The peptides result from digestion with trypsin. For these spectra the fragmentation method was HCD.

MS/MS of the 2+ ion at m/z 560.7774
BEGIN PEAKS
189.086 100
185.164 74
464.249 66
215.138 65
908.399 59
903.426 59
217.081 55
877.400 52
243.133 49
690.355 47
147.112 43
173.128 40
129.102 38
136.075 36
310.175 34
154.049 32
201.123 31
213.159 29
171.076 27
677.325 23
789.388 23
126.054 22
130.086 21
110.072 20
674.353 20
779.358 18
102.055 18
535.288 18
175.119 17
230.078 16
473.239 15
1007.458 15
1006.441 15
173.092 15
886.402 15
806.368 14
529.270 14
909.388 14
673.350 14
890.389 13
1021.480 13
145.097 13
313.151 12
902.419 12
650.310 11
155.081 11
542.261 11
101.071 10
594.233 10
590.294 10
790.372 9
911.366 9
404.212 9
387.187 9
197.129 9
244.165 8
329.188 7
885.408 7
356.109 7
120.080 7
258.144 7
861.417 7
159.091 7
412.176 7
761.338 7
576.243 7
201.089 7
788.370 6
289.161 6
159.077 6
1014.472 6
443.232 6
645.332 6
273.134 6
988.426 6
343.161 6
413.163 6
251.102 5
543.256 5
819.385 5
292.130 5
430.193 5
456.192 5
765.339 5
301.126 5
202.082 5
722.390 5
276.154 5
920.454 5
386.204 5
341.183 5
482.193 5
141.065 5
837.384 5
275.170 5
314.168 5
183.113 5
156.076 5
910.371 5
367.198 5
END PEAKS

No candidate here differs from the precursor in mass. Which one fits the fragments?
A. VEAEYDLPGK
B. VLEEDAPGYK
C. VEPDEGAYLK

Option B, VLEEDAPGYK.

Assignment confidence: secure
Peak assignments: y_1+ = 147.112, y_2+ = 310.175, y_3+ = 367.198, y_4+ = 464.249, y_5+ = 535.288, y_6+ = 650.310, y_7+ = 779.358, y_8+ = 908.399, y_9+ = 1021.480, b_2+ = 213.159, y_1-H2O+ = 129.102, y_1-NH3+ = 130.086, y_7-H2O+ = 761.338, y_8-H2O+ = 890.389, a_2+ = 185.164, int EDAP = 413.163, imm(E) = 102.055, imm(Y) = 136.075